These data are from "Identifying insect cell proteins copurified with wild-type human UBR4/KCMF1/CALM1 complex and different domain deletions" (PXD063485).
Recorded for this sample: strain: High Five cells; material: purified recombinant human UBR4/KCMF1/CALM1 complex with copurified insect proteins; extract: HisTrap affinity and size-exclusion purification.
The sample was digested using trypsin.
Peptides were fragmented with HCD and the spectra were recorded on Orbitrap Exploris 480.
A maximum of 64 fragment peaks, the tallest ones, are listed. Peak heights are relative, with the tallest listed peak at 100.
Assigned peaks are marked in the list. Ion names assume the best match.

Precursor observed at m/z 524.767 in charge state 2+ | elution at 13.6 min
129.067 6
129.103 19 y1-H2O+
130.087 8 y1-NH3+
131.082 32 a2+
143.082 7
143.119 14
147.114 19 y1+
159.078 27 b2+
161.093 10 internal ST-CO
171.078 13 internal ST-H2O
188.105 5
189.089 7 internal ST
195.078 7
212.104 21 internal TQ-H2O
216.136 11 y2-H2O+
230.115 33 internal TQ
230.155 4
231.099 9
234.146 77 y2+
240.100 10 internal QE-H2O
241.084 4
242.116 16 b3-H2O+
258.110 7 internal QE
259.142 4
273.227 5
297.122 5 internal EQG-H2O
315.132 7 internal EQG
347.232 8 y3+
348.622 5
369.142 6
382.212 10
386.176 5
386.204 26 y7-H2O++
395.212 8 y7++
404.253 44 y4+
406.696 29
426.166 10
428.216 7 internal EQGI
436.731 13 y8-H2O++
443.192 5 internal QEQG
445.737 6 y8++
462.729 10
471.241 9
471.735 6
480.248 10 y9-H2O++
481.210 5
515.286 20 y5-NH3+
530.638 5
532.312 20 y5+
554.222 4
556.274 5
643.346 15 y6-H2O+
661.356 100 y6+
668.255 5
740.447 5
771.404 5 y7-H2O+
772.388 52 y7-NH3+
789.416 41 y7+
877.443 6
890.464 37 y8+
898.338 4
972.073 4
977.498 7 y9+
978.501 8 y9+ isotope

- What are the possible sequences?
    ASTQEQGISK	almost certain

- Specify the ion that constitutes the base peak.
  That peak, m/z 661.356, is y6+: the last 6 residues (EQGISK), charge 1+.

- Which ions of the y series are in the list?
  y1, y2, y3, y4, y5, y6, y7, y8 and y9.

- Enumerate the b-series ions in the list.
  b2.